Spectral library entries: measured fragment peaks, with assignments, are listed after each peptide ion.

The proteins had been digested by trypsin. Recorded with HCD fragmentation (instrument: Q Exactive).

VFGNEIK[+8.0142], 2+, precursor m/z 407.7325
101.072 4
102.055 6 imm E
110.072 6
120.081 100 imm F
129.103 7
136.076 14
137.104 9
137.117 21 y1-H2O
155.127 15 y1
157.098 4
169.134 4
172.072 10 internal-GN
173.129 5
185.093 4
185.128 9
187.145 4
197.129 4
199.181 8
201.123 5
219.150 28 a2
226.119 3
244.094 5 internal-NE
246.156 7
268.211 13 y2
284.088 5
301.115 20 internal-GNE
319.140 4 internal-FGN
320.699 9
379.244 4 y3-H2O
402.236 4
420.186 4
422.288 5
448.184 7 internal-FGNE
531.288 4
543.298 5
568.320 25 y5
589.294 7
618.326 5
703.325 9
715.387 25 y6
ID confidence: high

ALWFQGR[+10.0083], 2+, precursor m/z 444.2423
101.072 6 imm Q
102.056 6
110.072 14
120.081 48 imm F
129.066 6
129.103 11
130.066 10
132.081 16
136.076 14
137.117 13
141.102 7
143.118 6
147.114 6
155.128 8
157.134 74 a2
159.092 100 imm W
167.056 18
167.104 6
170.060 31
173.128 6
175.119 10
185.128 31 b2
187.087 6
196.145 6
197.129 13
201.124 6
242.148 11 y2
276.135 6 internal-FQ
289.133 10
306.160 8
343.669 23 y5-NH3++
359.029 57
370.207 24 y3
385.258 9
413.196 7
516.277 6
517.277 70 y4
532.324 7
647.347 6
703.355 67 b6
ID confidence: high

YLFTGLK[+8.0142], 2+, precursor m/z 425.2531
101.072 2
103.055 2
110.072 7
116.850 2
119.050 6
120.081 29 imm F
129.103 11
130.087 7
131.118 2
133.086 2
136.076 100 imm Y
137.103 2
137.117 11 y1-H2O
143.118 9
147.113 3
155.127 12 y1
157.133 2
158.093 2
175.119 8
185.128 7
185.165 3
231.114 3
249.160 24 a2
251.314 2
268.211 2 y2
277.154 3 b2
288.134 8 internal-FTG-H2O
306.146 6 internal-FTG
312.178 2
323.183 3
325.233 10 y3
391.234 3
407.008 10
435.014 7
555.342 2 y5-H2O
573.348 14 y5
574.331 8
686.431 9 y6
ID confidence: high

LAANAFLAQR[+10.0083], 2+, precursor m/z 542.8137
101.072 21 imm Q
102.056 13
110.072 15
120.081 58 imm F
129.103 12
136.076 45
137.117 24
155.128 14
157.134 53 a2
173.129 23
175.119 8
183.113 10
185.128 100 b2
186.087 19 internal-AN
187.144 13
201.124 92
215.140 9
229.118 18
233.165 10
249.160 15
256.167 8 b3
257.124 18 internal-AAN
266.160 9
283.185 10
325.188 8
359.171 9
384.224 19 y3
425.019 34
428.854 13
497.309 29 y4
518.785 10
520.256 12
644.376 45 y5
715.411 21 y6
829.458 28 y7
854.478 15
855.463 9
883.458 8 b9-NH3
900.491 41 b9
971.529 16 y9
ID confidence: high